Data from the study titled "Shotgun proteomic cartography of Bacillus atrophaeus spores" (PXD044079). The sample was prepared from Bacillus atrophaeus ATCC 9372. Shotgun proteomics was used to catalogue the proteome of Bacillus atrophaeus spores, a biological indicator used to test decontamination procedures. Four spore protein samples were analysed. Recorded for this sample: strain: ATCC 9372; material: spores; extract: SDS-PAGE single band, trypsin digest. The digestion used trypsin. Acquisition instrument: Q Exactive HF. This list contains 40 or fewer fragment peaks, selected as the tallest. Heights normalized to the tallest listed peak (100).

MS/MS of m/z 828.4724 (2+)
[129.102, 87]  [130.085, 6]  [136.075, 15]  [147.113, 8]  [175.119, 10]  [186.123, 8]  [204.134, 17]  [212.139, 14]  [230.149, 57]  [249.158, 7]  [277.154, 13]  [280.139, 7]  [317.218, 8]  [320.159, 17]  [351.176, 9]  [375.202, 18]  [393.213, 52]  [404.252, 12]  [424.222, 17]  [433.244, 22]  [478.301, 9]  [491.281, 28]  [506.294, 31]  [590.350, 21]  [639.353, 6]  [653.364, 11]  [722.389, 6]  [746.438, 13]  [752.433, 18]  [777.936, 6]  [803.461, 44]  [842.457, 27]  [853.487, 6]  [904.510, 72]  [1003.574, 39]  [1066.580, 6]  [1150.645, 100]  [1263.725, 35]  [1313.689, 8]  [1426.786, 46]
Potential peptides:
1. TKYIFVTGGVVSSLGK 99%
Mods: none; Monoisotopic mass: 1654.9294 Da; Share of listed intensity explained: 87%; Backbone bonds with an ion: 13 of 15; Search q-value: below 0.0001; Source protein: CTP synthase (pyrG, A0ABN3ZDM4); Location: 2-17; Precursor neutral mass: 1654.930 Da; Residues whose order the peaks leave open: T1-K2, G9-V10
Assignments: 147.11 = y_1 | 204.13 = y_2 | 317.22 = y_3 | 404.25 = y_4 | 491.28 = y_5 | 590.35 = y_6 | 746.44 = y_8 | 803.46 = y_9 | 904.51 = y_10 | 1003.57 = y_11 | 1150.65 = y_12 | 1263.73 = y_13 | 1426.79 = y_14 | 230.15 = b_2 | 393.21 = b_3 | 506.29 = b_4 | 653.36 = b_5 | 752.43 = b_6 | 853.49 = b_7 | 1066.58 = b_10 | 129.10 = y_1-H2O | 130.09 = y_1-NH3 | 186.12 = y_2-H2O | 212.14 = b_2-H2O | 375.20 = b_3-H2O | 478.30 = a_4 | 249.16 = internal YI-CO | 277.15 = internal YI | 424.22 = internal YIF | 136.08 = Imm-Y